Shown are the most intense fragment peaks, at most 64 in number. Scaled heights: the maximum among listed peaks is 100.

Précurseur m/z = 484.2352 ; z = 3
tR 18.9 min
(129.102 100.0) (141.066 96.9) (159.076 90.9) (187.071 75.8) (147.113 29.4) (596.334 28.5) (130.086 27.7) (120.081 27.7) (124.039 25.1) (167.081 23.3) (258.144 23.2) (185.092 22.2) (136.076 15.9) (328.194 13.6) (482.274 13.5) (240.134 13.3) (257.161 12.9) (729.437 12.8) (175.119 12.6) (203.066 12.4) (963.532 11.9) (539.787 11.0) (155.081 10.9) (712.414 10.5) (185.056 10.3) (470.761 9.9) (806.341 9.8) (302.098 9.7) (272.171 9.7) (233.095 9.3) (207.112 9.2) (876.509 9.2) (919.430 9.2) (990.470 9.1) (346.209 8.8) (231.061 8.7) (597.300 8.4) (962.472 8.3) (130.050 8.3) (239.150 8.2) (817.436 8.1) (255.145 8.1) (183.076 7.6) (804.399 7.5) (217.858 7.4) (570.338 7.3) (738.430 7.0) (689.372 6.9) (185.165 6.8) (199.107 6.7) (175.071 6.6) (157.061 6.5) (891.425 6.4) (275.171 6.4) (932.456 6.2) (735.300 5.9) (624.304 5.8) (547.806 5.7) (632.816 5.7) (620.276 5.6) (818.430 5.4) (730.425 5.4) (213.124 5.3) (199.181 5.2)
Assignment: GEADDSFNRLAQK [very strong]
Modified residues: none; Chemical formula: C60H95N19O23; Mass error: -0.7 ppm; Bond coverage: 9 of 12; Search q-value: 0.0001; Observed mass: 1449.684 Da; Cleavage: one end was not made by the enzyme
Fragment annotation: 129.102: y1-H2O, 159.076: a2, 187.071: b2, 147.113: y1, 130.086: y1-NH3, 120.081: imm F, 258.144: y2-NH3, 482.274: y8++, 257.161: y2-H2O, 729.437: y6, 963.532: y8, 539.787: y9++, 712.414: y6-NH3, 302.098: ADD internal, 876.509: y7, 346.209: y3, 597.300: y10++, 275.171: y2, 624.304: y11-NH3++, 632.816: y11++

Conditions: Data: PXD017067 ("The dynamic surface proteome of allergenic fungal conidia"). The protein sample was treated with trypsin for digestion. The data come from Q Exactive.